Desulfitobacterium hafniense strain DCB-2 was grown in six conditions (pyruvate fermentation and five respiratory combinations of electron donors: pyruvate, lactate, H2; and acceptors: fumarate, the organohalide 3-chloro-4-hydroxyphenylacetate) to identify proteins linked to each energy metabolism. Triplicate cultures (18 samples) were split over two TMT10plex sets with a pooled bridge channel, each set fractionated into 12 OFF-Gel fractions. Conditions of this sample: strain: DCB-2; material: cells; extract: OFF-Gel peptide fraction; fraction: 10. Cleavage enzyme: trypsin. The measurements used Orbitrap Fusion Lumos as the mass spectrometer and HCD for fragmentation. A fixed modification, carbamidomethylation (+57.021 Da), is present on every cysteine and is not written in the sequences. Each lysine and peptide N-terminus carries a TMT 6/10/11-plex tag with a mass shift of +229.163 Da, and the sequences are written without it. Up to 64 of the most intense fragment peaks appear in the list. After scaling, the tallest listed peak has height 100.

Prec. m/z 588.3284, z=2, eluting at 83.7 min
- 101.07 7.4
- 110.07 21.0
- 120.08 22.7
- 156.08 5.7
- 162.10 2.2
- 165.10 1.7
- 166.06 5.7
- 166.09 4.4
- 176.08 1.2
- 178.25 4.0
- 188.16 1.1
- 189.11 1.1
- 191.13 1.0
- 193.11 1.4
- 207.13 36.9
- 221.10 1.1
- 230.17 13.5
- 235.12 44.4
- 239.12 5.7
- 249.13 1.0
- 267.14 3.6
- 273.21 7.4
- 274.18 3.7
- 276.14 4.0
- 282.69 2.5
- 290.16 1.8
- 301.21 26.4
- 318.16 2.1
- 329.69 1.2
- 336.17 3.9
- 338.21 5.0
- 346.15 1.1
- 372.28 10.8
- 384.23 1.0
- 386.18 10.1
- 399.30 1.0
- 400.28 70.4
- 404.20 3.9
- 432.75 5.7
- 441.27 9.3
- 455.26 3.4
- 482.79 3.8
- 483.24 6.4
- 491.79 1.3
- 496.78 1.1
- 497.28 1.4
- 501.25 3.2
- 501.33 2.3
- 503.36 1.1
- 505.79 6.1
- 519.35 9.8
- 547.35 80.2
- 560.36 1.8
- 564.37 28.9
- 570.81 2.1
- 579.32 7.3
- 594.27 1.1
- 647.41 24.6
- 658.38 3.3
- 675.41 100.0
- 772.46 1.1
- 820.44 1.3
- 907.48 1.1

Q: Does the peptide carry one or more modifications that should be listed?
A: No, none to report.

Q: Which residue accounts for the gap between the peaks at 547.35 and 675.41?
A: A gap of 128.06 fits glutamine (Q), residue mass 128.06.

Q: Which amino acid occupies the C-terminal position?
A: It is phenylalanine (F).

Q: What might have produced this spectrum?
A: AVFQPHTF
Assignment confidence: 99%

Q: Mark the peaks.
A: [(166.09, "y1"), (267.14, "y2"), (404.20, "y3"), (501.25, "y4"), (301.21, "b1"), (400.28, "b2"), (547.35, "b3"), (675.41, "b4"), (772.46, "b5"), (455.26, "b6^2"), (505.79, "b7^2"), (249.13, "y2-18"), (386.18, "y3-18"), (483.24, "y4-18"), (658.38, "b4-17"), (496.78, "b7-18^2"), (497.28, "b7-17^2"), (273.21, "a1"), (372.28, "a2"), (519.35, "a3"), (647.41, "a4"), (579.32, "precursor-18^2"), (207.13, "int(PH-28)"), (221.10, "int(HT-18)"), (235.12, "int(PH)"), (239.12, "int(HT)"), (276.14, "int(FQ)"), (318.16, "int(PHT-18)"), (336.17, "int(PHT)"), (101.07, "imm. Q"), (110.07, "imm. H"), (120.08, "imm. F"), (230.17, "tag ion")]

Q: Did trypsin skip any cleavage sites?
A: No missed cleavages.

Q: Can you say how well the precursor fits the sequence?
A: By calculation the m/z is 588.3242, which means an error of +7.2 ppm.